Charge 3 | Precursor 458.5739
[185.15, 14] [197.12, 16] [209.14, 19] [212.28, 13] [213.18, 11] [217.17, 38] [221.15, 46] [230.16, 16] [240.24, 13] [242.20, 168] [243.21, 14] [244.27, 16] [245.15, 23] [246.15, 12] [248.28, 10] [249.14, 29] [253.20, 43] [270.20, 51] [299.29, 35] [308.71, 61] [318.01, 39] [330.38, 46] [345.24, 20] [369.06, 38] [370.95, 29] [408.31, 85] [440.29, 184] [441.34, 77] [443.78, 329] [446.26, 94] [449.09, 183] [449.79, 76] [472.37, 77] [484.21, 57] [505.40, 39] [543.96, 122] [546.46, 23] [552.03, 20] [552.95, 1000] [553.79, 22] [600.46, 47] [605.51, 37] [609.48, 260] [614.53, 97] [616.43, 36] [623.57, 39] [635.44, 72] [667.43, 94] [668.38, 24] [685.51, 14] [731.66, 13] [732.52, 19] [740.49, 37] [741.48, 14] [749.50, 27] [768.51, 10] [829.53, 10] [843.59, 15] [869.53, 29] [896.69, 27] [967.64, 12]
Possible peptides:
1. [Carbamidomethyl]-VIHAFDETKEK [85%]
Explained intensity: 51%
Source protein: HTH-type transcriptional regulator MgrA (mgrA, P0C1S0)
Protein positions: 137-147
Protein's organism: Staphylococcus aureus
Measured neutral mass: 1372.700 Da
Order not shown by the fragments: T8-E10
Ion assignments: a2 = 242.20; b2 = 270.20; b6^2+ = 370.95; y7^2+ = 449.09; y8^2+ = 484.21; y4 = 505.40; y9-H2O^2+ = 543.96; y9^2+ = 552.95; y10^2+ = 609.48; b10^2+ = 614.53; b6 = 740.49; b6 M+1 = 741.48; y6 = 749.50; b7 = 869.53

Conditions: The sample was sourced from Staphylococcus aureus subsp. aureus str. Newman. Sample details: strain: Newman; material: cells; medium: chemically defined medium without methionine; treatment: methionine addition after methionine deprivation; dose: 10 mM methionine. Cleavage enzyme: trypsin. Fragment masses are of low resolution, good to about 0.5 m/z.